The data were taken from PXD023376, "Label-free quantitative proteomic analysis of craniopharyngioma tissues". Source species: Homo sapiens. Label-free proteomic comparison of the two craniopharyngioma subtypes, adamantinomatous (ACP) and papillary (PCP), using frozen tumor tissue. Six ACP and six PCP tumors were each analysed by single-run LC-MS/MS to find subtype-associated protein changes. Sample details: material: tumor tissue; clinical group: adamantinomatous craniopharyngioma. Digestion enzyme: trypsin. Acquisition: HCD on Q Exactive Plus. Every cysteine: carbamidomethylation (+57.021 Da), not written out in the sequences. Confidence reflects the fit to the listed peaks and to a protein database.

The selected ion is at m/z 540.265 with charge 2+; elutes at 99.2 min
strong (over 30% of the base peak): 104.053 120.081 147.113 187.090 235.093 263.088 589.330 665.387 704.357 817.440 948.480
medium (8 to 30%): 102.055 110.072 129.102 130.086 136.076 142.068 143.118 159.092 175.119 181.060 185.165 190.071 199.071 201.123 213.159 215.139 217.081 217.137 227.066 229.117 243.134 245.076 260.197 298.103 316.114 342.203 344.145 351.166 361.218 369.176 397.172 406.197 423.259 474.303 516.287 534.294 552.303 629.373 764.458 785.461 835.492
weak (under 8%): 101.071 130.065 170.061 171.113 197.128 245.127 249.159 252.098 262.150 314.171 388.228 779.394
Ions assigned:
m/z 104.053: immonium M
m/z 175.119: y1
m/z 235.093: a2
m/z 245.076: b2-18
m/z 245.127: y2-17
m/z 262.150: y2
m/z 263.088: b2
m/z 344.145: int(LDD)
m/z 361.218: y3
m/z 474.303: y4
m/z 589.330: y5
m/z 704.357: y6
m/z 817.440: y7
m/z 948.480: y8
Rank 1: MMLDDIVSR - very strong
Matched intensity: 36%
Bonds covered: 8 of 8
From protein: Far upstream element-binding protein 2 (KHSRP, Q92945)
Location: 206-214
Organism: Homo sapiens
Observed mass: 1078.515 Da
Residues the ladder does not order: none
Further peaks fit a co-eluting peptide: EDAVLEYLK/2 at m/z 540.28, with y1 147.113, y2 260.197, b3 316.114, y3 423.259, y4 552.303, y5 665.387, y6 764.458, y7 835.492